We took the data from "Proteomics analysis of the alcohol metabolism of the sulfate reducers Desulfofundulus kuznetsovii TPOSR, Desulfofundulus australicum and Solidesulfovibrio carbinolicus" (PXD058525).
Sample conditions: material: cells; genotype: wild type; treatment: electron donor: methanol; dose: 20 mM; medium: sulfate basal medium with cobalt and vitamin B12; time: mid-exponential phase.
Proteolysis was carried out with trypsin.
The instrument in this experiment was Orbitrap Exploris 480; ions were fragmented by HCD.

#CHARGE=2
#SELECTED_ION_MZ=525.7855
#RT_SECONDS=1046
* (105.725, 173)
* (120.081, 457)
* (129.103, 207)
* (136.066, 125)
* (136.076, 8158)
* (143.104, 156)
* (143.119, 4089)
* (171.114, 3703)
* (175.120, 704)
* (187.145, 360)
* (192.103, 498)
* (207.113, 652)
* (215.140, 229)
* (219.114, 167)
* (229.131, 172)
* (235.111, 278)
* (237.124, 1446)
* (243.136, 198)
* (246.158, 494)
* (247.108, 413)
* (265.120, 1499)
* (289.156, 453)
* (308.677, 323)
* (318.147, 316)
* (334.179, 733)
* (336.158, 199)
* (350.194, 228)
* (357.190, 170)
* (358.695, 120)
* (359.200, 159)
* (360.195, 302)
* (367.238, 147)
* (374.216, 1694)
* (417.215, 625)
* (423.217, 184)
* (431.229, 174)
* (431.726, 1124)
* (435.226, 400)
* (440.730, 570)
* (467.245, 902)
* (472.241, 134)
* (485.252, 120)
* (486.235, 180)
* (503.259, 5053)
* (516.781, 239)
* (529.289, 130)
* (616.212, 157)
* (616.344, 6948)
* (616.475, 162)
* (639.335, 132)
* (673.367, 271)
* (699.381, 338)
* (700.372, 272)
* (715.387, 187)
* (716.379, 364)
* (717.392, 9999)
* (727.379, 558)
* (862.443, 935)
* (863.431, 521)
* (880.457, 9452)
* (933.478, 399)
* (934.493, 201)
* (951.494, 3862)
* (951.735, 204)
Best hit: VAYTIEQAR
Estimated probability: 99%
Other contenders: n/a
PTMs: none | Chemical formula: C46H75N13O15 | Calculated monoisotopic mass: 1049.5506 Da | Error: +5.6 ppm | Neutral mass: 1049.556 Da | Residues whose order the peaks leave open: none
Assigned peaks: y_1 = 175.12, y_2 = 246.16, y_3 = 374.22, y_4 = 503.26, y_5 = 616.34, y_5^2 = 308.68, y_6 = 717.39, y_6^2 = 359.20, y_7 = 880.46, y_7^2 = 440.73, y_8 = 951.49, b_2 = 171.11, b_3 = 334.18, b_4 = 435.23, y_2-NH3 = 229.13, y_3-NH3 = 357.19, y_4-H2O = 485.25, y_4-NH3 = 486.24, y_6-H2O = 699.38, y_6-NH3 = 700.37, y_6-H2O^2 = 350.19, y_7-H2O = 862.44, y_7-NH3 = 863.43, y_7-H2O^2 = 431.73, y_8-H2O = 933.48, y_8-H2O^2 = 467.25, b_4-H2O = 417.22, a_2 = 143.12, parent-H2O^2 = 516.78, int. TI-CO = 187.15, int. AY-CO = 207.11, int. TI = 215.14, int. AY = 235.11, int. YT-CO = 237.12, int. IE = 243.14, int. YT-H2O = 247.11, int. YT = 265.12, int. AYT-H2O = 318.15, int. AYT = 336.16, int. TIEQ = 472.24, Imm-Y = 136.08